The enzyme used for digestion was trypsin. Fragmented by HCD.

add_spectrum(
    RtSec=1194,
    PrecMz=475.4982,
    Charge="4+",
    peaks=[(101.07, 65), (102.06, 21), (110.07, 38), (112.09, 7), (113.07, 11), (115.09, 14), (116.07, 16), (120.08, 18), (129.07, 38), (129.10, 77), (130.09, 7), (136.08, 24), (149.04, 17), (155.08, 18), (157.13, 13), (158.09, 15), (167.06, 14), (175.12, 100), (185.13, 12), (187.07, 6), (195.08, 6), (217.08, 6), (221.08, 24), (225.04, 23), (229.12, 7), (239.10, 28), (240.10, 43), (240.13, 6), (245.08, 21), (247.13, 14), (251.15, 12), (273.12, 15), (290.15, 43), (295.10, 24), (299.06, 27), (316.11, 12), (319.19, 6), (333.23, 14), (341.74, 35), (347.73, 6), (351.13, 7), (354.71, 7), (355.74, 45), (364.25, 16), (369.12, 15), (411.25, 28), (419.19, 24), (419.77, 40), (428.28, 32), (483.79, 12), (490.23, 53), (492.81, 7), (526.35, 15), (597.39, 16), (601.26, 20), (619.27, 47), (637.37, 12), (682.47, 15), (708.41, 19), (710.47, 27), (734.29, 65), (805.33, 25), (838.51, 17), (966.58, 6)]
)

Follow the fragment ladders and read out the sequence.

The 4+ precursor at m/z 475.4982 corresponds to a neutral mass of 1897.964 Da.

Take water plus a proton (19.018) as the start and read the y series from the C-terminus:
y1 175.12: +156.10 = R
y2 290.15: +115.03 = D
y3 419.19: +129.04 = E
y4 490.23: +71.04 = A
y5 619.27: +129.04 = E
y6 734.29: +115.02 = D
y7 805.33: +71.04 = A
What remains between the final y ion and the whole peptide (MH+)? 1093.64 = a gap of unknown composition

b ions read from the N-terminal end; the starting point is a proton (1.007):
b ion 526.35: +525.34 = a gap of unknown composition
b ion 597.39: +71.04 = A
b ion 710.47: +113.08 = L/I
b ion 966.58: +256.11 = tentatively Q + Q

Between the cleavages of b 966.58 and y 805.33, by the precursor mass: 128.07 = Q

Reading, N- to C-terminus: (525.34 Da)AL(256.11 Da)QADEAEDR (unresolved stretches are given as masses). Leu and Ile weigh the same, so both are written L.

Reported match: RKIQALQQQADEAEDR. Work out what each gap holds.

- RKIQ: calculated 525.339, observed 525.34
- QQ: calculated 256.117, observed 256.11
Its calculated mass is 1897.961 Da, and the precursor gives 1897.964.

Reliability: 0.99
Identified fragments: {"175.12": "y1", "290.15": "y2", "419.19": "y3", "490.23": "y4", "619.27": "y5", "734.29": "y6", "805.33": "y7", "526.35": "b4", "597.39": "b5", "710.47": "b6", "355.74": "b6++", "419.77": "b7++", "966.58": "b8", "483.79": "b8++", "158.09": "y1-NH3", "273.12": "y2-NH3", "601.26": "y5-H2O", "411.25": "b7-NH3++", "682.47": "a6", "157.13": "internal AL-CO", "185.13": "internal AL", "187.07": "internal AD", "217.08": "internal DE-CO", "245.08": "internal DE", "316.11": "internal ADE", "101.07": "imm Q", "102.06": "imm E", "112.09": "imm R-NH3"}